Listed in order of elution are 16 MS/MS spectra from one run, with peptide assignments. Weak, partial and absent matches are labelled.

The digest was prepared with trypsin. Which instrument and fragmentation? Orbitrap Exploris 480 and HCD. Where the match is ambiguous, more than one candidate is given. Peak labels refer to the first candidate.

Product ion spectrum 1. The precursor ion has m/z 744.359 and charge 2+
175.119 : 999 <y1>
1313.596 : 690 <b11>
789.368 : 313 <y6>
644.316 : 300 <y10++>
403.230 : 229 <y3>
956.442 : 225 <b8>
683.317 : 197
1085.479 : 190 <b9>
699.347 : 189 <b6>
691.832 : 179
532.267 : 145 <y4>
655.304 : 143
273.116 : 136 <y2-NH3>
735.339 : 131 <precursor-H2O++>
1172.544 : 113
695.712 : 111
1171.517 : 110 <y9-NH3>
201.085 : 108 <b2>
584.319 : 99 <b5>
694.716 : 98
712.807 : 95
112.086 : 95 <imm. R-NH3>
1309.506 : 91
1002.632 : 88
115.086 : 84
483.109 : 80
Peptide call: AEVQRDQEELDR
Probability correct: 0.99
Calculated mass: 1486.7012 Da
Bonds covered: 6 of 11

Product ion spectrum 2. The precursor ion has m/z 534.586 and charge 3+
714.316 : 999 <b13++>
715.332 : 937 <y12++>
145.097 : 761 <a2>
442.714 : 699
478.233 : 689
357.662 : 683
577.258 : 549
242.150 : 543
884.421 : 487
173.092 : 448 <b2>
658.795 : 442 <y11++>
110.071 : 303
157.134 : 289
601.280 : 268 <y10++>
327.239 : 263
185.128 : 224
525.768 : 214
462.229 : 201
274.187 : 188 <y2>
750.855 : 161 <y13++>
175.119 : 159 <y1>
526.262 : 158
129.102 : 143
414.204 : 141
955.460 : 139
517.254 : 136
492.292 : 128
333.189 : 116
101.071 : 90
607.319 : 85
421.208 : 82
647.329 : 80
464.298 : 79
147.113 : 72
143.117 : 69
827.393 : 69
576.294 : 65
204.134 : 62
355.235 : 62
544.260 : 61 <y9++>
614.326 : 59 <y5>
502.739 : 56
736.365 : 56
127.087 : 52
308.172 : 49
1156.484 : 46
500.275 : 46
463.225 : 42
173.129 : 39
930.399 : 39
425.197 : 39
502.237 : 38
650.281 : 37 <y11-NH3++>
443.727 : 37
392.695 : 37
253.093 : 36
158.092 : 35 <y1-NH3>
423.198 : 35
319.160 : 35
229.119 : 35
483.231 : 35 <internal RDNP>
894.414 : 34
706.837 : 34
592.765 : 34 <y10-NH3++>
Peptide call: TALDNSDRDNPEVR
Probability correct: 0.99
Calculated mass: 1600.7441 Da
Bonds covered: 8 of 13

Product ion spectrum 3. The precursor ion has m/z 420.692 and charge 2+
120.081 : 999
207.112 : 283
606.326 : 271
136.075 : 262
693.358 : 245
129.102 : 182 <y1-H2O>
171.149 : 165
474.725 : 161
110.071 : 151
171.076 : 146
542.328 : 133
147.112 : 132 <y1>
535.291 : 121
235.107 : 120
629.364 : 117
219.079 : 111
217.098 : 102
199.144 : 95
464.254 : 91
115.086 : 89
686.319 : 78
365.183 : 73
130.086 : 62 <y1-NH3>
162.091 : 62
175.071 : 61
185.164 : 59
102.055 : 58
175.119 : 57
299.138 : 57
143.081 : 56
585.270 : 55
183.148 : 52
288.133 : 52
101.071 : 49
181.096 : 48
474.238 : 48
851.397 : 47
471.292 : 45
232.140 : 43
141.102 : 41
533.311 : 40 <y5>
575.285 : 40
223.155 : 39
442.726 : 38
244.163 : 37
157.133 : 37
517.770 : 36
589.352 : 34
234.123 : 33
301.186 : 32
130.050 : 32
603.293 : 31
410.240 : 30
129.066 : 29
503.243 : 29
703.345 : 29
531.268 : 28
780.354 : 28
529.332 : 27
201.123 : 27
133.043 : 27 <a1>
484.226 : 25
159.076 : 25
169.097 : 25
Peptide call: C[+57.0215]M[+15.9949]AMALK
Probability correct: 0.90
Calculated mass: 839.3704 Da
Bonds covered: 2 of 6
Looks chimeric with: FSAAVM[+15.9949]AK/2 at m/z 420.72, with 235.107 = b2 | 365.183 = y3 | 464.254 = y4 | 535.291 = y5 | 606.326 = y6 | 693.358 = y7

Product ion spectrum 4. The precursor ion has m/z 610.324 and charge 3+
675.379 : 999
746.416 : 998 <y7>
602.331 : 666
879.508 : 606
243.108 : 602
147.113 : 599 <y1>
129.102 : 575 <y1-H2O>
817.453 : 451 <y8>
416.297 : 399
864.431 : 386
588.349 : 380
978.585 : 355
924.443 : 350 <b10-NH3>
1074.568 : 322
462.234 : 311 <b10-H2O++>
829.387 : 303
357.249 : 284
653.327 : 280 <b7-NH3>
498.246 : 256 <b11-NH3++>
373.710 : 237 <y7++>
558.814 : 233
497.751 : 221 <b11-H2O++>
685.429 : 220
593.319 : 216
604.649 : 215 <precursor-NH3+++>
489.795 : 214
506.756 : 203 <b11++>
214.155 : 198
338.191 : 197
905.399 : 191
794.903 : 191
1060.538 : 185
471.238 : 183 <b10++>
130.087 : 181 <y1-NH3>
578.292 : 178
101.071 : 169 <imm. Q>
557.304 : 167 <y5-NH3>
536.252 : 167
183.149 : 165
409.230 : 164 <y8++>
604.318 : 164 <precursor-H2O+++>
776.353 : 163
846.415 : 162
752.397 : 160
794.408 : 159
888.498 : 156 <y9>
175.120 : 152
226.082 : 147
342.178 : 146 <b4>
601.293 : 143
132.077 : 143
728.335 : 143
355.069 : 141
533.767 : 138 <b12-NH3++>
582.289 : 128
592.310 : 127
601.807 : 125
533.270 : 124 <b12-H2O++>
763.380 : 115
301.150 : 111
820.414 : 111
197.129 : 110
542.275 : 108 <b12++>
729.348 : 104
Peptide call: AAQAKAEAEAAATARAEAK
Probability correct: 0.90
Calculated mass: 1827.9439 Da
Bonds covered: 5 of 18

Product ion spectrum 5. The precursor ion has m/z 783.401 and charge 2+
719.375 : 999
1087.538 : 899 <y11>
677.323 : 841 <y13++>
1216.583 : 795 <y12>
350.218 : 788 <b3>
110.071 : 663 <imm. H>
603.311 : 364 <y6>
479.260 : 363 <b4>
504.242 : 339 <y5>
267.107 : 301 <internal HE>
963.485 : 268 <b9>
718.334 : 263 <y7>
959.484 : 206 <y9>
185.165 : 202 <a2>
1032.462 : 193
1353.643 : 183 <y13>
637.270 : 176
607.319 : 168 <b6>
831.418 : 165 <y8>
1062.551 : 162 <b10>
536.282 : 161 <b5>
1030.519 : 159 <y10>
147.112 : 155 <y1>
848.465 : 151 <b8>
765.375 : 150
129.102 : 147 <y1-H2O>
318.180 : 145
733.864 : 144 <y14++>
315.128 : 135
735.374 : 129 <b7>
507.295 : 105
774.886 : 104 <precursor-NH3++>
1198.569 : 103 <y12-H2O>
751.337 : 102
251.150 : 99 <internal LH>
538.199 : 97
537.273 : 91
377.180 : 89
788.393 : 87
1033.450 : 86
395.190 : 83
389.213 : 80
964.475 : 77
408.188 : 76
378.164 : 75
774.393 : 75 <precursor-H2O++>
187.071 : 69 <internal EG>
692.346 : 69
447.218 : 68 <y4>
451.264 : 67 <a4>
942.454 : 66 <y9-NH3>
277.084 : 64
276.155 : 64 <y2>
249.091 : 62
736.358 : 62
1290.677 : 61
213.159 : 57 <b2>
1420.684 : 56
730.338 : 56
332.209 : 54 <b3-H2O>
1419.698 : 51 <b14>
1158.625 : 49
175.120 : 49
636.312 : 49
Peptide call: VLHEGAQIDVGGNEK
Probability correct: 0.99
Calculated mass: 1564.7845 Da
Bonds covered: 13 of 14

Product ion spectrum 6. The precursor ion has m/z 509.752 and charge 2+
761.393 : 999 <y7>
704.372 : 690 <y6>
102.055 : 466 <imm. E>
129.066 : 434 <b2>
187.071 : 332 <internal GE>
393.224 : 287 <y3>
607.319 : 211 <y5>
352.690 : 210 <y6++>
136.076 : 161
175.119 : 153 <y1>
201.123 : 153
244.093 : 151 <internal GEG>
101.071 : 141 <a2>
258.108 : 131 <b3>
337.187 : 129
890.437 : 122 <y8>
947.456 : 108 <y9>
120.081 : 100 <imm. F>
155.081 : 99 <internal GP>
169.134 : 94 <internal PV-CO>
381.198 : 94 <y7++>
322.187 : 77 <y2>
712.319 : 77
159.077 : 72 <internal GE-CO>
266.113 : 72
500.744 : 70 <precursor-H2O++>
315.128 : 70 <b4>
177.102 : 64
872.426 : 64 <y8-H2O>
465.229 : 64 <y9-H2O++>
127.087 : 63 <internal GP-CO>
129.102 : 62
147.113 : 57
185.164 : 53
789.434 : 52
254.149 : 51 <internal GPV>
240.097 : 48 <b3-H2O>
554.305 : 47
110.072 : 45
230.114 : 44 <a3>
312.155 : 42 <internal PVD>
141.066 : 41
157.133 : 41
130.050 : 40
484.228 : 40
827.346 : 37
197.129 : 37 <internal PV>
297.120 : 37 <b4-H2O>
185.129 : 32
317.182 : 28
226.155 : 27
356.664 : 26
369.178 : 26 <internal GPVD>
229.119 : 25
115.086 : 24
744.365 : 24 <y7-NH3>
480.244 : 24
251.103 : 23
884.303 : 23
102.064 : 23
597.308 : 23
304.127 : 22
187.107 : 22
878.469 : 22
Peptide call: AGEGPVDAFR
Probability correct: 0.99
Calculated mass: 1017.4880 Da
Bonds covered: 8 of 9

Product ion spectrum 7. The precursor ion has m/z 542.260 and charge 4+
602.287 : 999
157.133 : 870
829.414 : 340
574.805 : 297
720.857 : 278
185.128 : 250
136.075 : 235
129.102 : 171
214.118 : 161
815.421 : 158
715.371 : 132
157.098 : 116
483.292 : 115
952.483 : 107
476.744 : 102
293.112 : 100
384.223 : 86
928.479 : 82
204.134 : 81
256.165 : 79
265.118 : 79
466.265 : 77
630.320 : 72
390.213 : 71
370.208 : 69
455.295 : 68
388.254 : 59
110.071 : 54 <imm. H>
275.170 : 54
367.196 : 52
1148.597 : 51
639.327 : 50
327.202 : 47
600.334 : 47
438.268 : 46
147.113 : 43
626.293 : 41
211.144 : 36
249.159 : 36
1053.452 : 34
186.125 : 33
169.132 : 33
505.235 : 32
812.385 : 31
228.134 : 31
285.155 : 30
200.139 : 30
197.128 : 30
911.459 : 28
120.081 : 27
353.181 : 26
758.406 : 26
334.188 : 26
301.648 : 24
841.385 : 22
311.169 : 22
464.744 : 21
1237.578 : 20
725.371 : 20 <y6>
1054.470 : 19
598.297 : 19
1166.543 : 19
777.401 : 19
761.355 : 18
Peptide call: EGAVDDTGTTLIMHQGEVHR
Probability correct: 0.60
Looks chimeric with: ALYEPVHGSAPDIAGK/3 at m/z 542.28, with 147.113 = y1 | 185.128 = b2 | 204.134 = y2 | 275.170 = y3 | 388.254 = y4 | 600.334 = y6 | 758.406 = y8 | 815.421 = y9 | 952.483 = y10 | 1237.578 = b12

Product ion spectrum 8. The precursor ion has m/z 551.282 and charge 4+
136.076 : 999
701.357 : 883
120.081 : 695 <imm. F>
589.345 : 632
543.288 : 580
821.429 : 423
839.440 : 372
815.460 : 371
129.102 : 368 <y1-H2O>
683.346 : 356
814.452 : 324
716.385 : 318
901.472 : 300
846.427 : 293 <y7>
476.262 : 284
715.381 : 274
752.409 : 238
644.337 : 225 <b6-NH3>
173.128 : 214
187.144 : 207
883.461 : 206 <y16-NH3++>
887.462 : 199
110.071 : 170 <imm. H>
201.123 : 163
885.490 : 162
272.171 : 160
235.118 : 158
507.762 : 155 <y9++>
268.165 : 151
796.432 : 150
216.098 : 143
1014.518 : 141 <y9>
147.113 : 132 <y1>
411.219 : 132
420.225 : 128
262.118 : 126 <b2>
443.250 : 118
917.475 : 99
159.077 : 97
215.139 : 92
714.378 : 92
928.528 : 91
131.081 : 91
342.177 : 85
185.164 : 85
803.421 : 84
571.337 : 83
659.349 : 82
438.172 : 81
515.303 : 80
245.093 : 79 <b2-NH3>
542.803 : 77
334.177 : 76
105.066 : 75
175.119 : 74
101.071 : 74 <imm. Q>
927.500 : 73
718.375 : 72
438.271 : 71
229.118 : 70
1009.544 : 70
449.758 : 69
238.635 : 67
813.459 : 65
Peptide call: FNSALKPSQTNPAGC[+57.0215]VFHVK
Probability correct: 0.90
Calculated mass: 2201.1052 Da
Bonds covered: 4 of 19
Looks chimeric with: HPLQLYSLGTPNGQK/3 at m/z 551.63, with 235.118 = b2 | 476.262 = b4 | 543.288 = y5 | 589.345 = b5 | 701.357 = y7 | 752.409 = b6 | 839.440 = b7 | 901.472 = y9 | 1009.544 = b9

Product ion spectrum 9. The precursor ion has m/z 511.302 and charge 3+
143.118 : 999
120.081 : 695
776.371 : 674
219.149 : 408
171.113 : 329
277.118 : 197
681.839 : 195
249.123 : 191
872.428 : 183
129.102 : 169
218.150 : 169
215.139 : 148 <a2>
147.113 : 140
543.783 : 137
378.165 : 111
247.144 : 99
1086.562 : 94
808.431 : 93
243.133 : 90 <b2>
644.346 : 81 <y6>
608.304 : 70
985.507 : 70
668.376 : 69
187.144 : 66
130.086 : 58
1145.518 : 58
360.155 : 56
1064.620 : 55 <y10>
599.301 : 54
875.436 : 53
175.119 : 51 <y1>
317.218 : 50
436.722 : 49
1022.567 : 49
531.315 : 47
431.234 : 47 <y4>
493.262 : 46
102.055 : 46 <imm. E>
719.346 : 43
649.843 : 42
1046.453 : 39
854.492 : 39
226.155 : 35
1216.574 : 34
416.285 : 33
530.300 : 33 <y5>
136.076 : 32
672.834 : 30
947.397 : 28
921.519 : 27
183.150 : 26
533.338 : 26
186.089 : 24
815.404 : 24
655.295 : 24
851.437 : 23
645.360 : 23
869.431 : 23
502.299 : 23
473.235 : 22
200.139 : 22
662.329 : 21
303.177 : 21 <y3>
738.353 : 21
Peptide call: LEPKPLPINVQGAR
Probability correct: 0.90
Calculated mass: 1530.8882 Da
Bonds covered: 7 of 13
Looks chimeric with: AVFETLGM[+15.9949]HDVVAK/3 at m/z 511.60, with 147.113 = y1 | 171.113 = b2 | 218.150 = y2 | 317.218 = y3 | 416.285 = y4 | 531.315 = y5 | 668.376 = y6 | 815.404 = y7 | 872.428 = y8 | 985.507 = y9 | 1086.562 = y10

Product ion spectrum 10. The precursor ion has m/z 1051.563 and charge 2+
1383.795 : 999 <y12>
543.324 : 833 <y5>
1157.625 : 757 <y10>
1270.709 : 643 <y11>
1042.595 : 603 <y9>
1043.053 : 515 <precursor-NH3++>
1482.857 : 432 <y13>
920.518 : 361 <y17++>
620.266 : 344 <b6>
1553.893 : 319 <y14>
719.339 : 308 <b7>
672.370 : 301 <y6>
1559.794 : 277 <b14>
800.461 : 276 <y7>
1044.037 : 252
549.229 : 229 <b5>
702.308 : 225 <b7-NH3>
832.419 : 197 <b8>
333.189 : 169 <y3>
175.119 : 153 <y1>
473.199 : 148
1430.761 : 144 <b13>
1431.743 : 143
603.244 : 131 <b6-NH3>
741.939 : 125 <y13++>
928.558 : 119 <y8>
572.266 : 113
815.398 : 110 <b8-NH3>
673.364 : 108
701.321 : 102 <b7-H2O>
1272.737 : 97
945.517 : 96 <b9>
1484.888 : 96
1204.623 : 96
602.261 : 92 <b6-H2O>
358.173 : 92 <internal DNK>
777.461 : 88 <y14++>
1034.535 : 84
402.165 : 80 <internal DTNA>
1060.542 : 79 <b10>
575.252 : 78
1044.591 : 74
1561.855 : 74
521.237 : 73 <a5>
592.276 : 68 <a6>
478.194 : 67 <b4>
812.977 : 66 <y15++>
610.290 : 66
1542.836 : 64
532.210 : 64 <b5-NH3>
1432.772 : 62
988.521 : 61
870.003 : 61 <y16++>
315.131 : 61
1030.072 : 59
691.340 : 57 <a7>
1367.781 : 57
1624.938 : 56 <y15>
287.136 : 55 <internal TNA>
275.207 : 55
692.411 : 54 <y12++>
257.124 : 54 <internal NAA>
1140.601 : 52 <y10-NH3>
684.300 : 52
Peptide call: FDTNAAVLIDNKKEPIGTR
Probability correct: 0.99
Calculated mass: 2101.1168 Da
Bonds covered: 15 of 18

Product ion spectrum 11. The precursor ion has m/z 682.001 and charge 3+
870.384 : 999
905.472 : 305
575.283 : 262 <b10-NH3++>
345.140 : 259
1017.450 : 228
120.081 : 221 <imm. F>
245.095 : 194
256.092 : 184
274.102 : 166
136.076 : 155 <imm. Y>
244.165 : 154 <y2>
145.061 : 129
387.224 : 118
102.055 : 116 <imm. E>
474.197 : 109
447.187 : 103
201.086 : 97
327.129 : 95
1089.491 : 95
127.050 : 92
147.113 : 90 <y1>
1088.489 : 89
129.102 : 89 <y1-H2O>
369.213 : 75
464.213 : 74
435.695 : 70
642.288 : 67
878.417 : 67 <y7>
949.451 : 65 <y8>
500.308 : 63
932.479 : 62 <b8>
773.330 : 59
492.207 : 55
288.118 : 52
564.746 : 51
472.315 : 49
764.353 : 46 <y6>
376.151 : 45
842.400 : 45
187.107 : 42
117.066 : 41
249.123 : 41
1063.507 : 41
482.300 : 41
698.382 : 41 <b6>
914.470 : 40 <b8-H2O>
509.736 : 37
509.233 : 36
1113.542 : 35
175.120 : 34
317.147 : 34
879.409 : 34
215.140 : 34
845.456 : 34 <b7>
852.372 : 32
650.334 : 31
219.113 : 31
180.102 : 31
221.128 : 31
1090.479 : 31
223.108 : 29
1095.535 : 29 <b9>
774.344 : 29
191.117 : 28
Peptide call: KALQEQFSYANEMM[+15.9949]IPK
Probability correct: 0.60
Other candidates: KALQEQFSYANEM[+15.9949]MIPK, probability 0.40
Same sequence; the site is what is uncertain.
Looks chimeric with: GSEAFPMC[+57.0215]STFK/2 at m/z 681.30, with 145.061 = b2 | 274.102 = b3 | 345.140 = b4 | 492.207 = b5 | 642.288 = y5 | 773.330 = y6 | 870.384 = y7 | 1017.450 = y8 | 1088.489 = y9

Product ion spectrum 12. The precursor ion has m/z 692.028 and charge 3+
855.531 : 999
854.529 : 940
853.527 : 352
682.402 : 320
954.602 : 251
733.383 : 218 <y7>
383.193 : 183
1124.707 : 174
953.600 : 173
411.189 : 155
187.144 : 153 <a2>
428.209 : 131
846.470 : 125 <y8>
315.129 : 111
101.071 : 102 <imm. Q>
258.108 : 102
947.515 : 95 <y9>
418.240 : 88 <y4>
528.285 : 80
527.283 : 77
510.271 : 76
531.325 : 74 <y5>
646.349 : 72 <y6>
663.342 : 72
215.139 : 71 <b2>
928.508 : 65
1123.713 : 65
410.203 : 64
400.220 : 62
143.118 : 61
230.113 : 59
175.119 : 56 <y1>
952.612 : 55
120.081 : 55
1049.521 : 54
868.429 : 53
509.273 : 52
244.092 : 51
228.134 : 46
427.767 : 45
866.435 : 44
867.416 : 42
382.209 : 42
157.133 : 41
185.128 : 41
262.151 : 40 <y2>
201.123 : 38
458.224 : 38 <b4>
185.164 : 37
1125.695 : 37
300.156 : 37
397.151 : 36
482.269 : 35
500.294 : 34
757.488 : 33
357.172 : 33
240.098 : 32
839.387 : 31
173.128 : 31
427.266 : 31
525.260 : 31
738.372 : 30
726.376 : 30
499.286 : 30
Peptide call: TLNELGGLSNQTLSDIGVSR
Probability correct: 0.99
Calculated mass: 2073.0702 Da
Bonds covered: 10 of 19

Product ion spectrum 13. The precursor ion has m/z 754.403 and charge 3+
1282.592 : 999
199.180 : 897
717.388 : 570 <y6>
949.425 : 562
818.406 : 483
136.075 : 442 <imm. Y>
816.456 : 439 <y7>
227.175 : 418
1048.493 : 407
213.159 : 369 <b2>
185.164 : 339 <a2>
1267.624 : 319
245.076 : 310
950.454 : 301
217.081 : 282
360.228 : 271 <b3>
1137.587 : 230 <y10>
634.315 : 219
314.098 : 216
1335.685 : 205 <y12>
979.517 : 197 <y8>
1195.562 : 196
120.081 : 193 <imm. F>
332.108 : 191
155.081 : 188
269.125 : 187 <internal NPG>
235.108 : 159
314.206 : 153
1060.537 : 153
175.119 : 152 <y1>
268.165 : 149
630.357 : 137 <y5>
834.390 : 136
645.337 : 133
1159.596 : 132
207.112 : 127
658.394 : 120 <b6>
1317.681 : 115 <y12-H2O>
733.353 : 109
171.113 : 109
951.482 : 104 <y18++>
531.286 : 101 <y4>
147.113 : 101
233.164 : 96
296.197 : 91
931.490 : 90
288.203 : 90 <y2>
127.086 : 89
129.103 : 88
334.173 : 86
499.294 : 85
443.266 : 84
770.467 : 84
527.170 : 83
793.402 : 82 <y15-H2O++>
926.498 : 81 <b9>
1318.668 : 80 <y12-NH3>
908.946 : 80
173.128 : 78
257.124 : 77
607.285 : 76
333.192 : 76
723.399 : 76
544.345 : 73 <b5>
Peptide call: IVFIANPGNPTGTYVSVNEIR
Probability correct: 0.99
Calculated mass: 2260.1852 Da
Bonds covered: 13 of 20
Looks chimeric with: LISFVDTAEEAWK/2 at m/z 754.88, with 147.113 = y1 | 227.175 = b2 | 314.206 = b3 | 333.192 = y2 | 733.353 = y6 | 949.425 = y8 | 1048.493 = y9 | 1195.562 = y10 | 1282.592 = y11

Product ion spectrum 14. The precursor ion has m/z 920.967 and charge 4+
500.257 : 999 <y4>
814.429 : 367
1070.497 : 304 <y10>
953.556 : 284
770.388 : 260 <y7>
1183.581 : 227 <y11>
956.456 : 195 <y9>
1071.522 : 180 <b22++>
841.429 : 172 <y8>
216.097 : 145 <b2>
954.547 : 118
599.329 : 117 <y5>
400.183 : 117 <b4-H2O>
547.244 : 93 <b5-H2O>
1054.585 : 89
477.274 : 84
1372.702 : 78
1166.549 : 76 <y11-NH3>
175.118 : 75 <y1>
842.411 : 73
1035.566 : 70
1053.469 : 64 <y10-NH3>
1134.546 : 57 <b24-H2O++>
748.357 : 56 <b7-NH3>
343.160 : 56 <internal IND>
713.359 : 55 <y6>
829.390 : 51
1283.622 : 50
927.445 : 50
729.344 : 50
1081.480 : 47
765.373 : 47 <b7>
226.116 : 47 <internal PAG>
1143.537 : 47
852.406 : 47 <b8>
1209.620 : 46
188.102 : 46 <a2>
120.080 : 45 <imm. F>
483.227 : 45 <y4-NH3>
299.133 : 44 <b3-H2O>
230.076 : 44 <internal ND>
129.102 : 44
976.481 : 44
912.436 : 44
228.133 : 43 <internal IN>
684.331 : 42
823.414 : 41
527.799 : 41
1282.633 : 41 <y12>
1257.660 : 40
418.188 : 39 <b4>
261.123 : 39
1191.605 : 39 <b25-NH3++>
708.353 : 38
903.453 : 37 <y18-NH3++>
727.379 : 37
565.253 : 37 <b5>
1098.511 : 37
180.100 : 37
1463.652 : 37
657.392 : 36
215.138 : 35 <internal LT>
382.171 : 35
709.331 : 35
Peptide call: NTTTFSLSDGPGLTAPIKGDPAGSLVINDAGNVPNNR
Probability correct: 0.90
Calculated mass: 3679.8442 Da
Bonds covered: 16 of 36

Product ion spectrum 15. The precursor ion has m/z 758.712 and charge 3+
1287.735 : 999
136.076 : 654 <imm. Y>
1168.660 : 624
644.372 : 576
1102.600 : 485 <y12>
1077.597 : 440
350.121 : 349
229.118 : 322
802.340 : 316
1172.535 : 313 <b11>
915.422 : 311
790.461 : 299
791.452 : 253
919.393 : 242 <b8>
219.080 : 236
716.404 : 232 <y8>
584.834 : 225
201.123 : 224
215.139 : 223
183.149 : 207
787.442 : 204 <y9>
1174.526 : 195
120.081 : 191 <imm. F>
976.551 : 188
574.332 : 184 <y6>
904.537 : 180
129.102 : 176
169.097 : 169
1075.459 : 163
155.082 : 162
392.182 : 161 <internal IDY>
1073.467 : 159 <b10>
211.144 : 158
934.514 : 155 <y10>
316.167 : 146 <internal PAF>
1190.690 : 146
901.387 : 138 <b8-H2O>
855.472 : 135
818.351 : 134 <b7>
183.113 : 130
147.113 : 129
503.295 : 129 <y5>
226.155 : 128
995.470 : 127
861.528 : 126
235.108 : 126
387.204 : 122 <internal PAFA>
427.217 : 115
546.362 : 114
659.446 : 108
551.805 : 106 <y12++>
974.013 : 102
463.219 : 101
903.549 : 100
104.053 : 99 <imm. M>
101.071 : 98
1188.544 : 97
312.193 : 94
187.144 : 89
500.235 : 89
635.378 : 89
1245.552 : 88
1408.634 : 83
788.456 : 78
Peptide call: HGIDYTMTPGVPAFAAAASALGR
Probability correct: 0.90
Calculated mass: 2273.1263 Da
Bonds covered: 9 of 22

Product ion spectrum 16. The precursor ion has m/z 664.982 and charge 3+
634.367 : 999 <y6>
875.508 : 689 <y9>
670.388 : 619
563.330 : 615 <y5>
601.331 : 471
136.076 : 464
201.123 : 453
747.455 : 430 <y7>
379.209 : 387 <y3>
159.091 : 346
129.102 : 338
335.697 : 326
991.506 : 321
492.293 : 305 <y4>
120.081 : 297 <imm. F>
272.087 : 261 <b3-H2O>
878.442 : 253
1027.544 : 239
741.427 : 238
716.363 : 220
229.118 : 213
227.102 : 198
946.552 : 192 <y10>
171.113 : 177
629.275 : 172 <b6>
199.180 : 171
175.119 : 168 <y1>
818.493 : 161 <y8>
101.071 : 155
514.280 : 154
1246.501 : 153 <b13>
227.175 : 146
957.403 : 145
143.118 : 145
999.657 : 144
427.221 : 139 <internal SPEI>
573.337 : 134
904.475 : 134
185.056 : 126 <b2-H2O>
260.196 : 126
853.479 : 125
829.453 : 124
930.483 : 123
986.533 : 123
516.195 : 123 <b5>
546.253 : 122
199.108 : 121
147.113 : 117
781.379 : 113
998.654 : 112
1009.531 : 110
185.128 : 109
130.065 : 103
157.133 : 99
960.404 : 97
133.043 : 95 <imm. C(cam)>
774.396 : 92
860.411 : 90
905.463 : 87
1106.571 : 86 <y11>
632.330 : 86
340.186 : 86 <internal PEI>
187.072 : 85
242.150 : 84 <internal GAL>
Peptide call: DSSPEISGNC[+57.0215]AGALAALGFR
Probability correct: 0.90
Calculated mass: 1991.9371 Da
Bonds covered: 12 of 19
Looks chimeric with: IIVNIQGDLPTIDPETVR/3 at m/z 665.04, with 227.175 = b2 | 601.331 = y5 | 716.363 = y6 | 853.479 = b8 | 930.483 = y8 | 1027.544 = y9